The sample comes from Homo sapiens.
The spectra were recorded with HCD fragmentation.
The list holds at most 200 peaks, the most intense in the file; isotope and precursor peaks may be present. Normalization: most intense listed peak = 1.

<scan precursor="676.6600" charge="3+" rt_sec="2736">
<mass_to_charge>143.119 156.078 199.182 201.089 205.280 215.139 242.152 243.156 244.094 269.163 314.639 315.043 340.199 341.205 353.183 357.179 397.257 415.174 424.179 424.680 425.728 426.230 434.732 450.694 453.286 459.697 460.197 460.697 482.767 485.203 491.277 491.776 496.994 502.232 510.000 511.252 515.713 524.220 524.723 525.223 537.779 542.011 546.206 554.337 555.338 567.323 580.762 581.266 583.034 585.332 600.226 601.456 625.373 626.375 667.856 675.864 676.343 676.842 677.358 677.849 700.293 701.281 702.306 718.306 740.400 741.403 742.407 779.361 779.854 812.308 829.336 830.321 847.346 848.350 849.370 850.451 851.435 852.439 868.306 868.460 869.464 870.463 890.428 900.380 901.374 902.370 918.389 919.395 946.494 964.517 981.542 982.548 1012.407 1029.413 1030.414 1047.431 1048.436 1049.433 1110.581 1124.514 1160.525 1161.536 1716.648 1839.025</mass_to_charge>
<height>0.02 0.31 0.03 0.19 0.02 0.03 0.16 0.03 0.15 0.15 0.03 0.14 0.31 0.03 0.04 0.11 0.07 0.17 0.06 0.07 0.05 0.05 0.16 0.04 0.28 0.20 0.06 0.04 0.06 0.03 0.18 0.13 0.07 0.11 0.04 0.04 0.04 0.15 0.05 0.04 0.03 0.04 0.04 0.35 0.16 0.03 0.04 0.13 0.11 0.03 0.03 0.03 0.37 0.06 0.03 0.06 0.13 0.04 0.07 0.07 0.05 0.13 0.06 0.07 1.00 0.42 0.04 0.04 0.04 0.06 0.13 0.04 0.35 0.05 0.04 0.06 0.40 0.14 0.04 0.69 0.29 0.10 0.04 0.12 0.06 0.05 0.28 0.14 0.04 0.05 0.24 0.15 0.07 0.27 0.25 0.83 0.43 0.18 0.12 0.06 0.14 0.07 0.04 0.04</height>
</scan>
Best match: QSTGQDTEAELQDATLALH [firm]
Monoisotopic mass: 2026.9443 Da
Precursor error: +6.8 ppm
Explained intensity: 78%
Source protein: Nectin-2 (NECTIN2, Q92692)
Residues: 110-128
Taxon: Homo sapiens
What each peak is: 156.078 -> y1; 201.089 -> int EA; 215.139 -> int TL; 242.152 -> int LQ; 243.156 -> int LQ 13C; 244.094 -> int QD; 269.163 -> y2; 340.199 -> y3; 341.205 -> y3 13C; 357.179 -> int LQD; 425.728 -> y8-H2O(2+); 426.230 -> y8-H2O(2+) 13C; 434.732 -> y8(2+); 453.286 -> y4; 482.767 -> y9-NH3(2+); 485.203 -> b5-NH3; 491.277 -> y9(2+); 491.776 -> y9(2+) 13C; 502.232 -> b5; 554.337 -> y5; 555.338 -> y5 13C; 600.226 -> b6-NH3; 625.373 -> y6; 626.375 -> y6 13C; 700.293 -> b7-H2O; 701.281 -> b7-NH3; 718.306 -> b7; 740.400 -> y7; 741.403 -> y7 13C; 742.407 -> y7 13C2; 829.336 -> b8-H2O; 830.321 -> b8-NH3; 847.346 -> b8; 848.350 -> b8 13C; 850.451 -> y8-H2O; 851.435 -> y8-NH3; 852.439 -> y8-NH3 13C; 868.460 -> y8; 869.464 -> y8 13C; 870.463 -> y8 13C2; 900.380 -> b9-H2O; 918.389 -> b9; 919.395 -> b9 13C; 964.517 -> y9-NH3; 981.542 -> y9; 982.548 -> y9 13C; 1029.413 -> b10-H2O; 1030.414 -> b10-H2O 13C; 1047.431 -> b10; 1048.436 -> b10 13C; 1049.433 -> b10 13C2; 1110.581 -> y10; 1160.525 -> b11; 1161.536 -> b11 13C